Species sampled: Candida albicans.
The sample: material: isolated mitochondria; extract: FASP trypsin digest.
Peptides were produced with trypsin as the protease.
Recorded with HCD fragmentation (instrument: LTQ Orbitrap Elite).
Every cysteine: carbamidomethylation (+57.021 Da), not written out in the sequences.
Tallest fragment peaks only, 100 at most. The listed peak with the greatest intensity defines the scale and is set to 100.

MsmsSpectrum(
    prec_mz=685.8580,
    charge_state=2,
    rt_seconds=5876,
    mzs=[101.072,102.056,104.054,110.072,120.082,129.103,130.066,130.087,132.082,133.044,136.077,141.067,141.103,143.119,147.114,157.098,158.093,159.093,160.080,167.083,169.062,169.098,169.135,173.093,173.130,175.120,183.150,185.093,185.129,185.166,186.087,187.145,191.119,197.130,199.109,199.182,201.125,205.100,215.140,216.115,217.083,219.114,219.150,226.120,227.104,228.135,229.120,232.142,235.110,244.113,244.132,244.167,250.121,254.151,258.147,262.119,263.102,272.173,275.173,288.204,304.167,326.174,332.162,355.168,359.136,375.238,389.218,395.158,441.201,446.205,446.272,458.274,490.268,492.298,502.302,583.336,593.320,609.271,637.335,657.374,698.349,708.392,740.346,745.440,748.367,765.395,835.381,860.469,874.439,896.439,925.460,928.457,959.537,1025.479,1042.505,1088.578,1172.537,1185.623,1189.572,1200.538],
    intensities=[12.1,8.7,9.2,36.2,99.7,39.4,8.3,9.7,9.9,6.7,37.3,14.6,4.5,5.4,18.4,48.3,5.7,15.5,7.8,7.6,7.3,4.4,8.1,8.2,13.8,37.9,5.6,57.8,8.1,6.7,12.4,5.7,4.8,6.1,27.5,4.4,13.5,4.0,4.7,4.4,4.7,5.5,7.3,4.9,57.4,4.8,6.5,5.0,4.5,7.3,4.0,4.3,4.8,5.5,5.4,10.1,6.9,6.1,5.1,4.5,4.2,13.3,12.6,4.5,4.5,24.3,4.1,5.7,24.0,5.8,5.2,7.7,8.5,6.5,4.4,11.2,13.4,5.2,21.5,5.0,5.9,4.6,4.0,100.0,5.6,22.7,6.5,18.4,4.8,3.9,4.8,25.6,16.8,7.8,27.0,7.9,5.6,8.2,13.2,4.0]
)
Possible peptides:
1. ANPEVDPGVFLGR	99%
Modified residues: none
Chemical formula: C61H95N17O19
Monoisotopic mass: 1369.6990 Da
Error: +1.8 ppm
Intensity explained: 31%
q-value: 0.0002
Species: Candida albicans
Measured neutral mass: 1369.701 Da
Fragment annotation: [(102.056, "Imm-E"), (120.082, "Imm-F"), (158.093, "a2"), (169.062, "b2-NH3"), (175.120, "y1"), (186.087, "b2"), (232.142, "y2"), (254.151, "int. PGV"), (304.167, "int. GVF"), (326.174, "int. PEV"), (395.158, "b4-NH3"), (441.201, "int. PEVD"), (492.298, "y4"), (593.320, "y11++"), (745.440, "y7"), (860.469, "y8"), (959.537, "y9"), (1088.578, "y10"), (1185.623, "y11")]